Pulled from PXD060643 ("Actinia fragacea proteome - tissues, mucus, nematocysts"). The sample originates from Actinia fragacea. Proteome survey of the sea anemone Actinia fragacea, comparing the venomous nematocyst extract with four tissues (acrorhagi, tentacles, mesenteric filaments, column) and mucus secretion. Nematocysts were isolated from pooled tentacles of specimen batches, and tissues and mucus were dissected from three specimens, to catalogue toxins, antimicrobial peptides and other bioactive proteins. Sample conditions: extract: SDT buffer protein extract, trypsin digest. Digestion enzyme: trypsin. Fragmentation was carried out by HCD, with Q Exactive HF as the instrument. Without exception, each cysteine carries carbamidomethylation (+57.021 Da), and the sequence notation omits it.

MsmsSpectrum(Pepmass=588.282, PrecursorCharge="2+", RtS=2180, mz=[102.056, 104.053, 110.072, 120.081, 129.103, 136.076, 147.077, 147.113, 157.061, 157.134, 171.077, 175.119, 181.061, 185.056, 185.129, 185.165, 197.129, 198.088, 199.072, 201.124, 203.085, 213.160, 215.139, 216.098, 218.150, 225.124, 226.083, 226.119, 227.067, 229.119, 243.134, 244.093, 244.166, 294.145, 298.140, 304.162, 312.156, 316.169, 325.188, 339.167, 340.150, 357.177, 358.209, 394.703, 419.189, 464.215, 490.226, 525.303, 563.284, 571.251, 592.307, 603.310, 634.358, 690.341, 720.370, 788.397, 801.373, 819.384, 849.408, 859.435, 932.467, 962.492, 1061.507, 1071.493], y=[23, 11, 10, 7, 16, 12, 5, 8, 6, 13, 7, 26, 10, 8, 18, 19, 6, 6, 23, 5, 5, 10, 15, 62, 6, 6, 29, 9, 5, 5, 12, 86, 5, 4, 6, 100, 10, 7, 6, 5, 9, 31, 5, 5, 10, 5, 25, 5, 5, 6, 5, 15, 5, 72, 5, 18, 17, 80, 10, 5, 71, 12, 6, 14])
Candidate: NELESLADER (99%)
Modified residues: none
Calculated mass: 1174.5466 Da
Cleavages seen: 9 of 9
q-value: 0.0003
From protein: Spectrin alpha chain, non-erythrocytic 1-like (LOC116308157, A0A6P8J9G7)
Protein positions: 1799-1808
Measured neutral mass: 1174.549 Da
Order not fixed by the main ion series: none
Fragment matches: 102.056 immonium E, 157.134 internal LA-CO, 175.119 y1, 185.129 internal LA, 201.124 internal SL, 215.139 internal EL-CO, 216.098 a2, 225.124 internal EL-H2O, 226.083 b2-H2O, 227.067 b2-NH3, 243.134 internal EL, 244.093 b2, 304.162 y2, 339.167 b3-H2O, 340.150 b3-NH3, 357.177 b3, 419.189 y3, 490.226 y4, 603.310 y5, 690.341 y6, 801.373 y7-H2O, 819.384 y7, 932.467 y8, 1061.507 y9